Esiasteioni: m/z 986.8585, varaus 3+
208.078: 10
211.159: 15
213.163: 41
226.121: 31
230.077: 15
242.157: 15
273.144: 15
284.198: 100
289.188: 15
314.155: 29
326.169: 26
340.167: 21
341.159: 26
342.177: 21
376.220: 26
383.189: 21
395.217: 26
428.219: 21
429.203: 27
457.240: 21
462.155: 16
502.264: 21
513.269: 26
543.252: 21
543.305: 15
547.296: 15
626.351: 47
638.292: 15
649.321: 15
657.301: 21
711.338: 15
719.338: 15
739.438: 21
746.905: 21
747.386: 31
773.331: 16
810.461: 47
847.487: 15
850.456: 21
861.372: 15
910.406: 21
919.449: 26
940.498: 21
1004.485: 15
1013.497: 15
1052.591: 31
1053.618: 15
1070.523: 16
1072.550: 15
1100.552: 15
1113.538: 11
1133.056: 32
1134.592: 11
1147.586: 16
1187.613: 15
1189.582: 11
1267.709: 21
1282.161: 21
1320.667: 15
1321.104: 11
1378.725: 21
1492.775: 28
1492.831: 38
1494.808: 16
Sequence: IVAIGQINEALDGGDPQNTLEALLHSAAK
Confidence: highly likely
Mods: none
Elemental formula: C128H212N36O44
Theoretical neutral mass: 2957.5458 Da
Matched intensity: 32%
Bonds covered: 10 of 28
Explained peaks: b2 (213.163), internal DGG (230.077), b3 (284.198), y3 (289.188), y4 (376.220), internal QNTL (457.240), y5 (513.269), y6 (626.351), y7 (739.438), y14^2 (746.905), y10 (1052.591), y12 (1267.709), y13-NH3 (1378.725), y14 (1492.831)

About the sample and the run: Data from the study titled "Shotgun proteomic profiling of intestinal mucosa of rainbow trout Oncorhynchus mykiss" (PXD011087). In terms of species, the sample is from Oncorhynchus mykiss. The sample: material: posterior intestinal mucosa; treatment: mock exposure (sterile tryptic soya broth); time: 3 days post exposure; extract: FASP tryptic digest. Digestion enzyme: trypsin. These spectra were measured on TripleTOF 5600.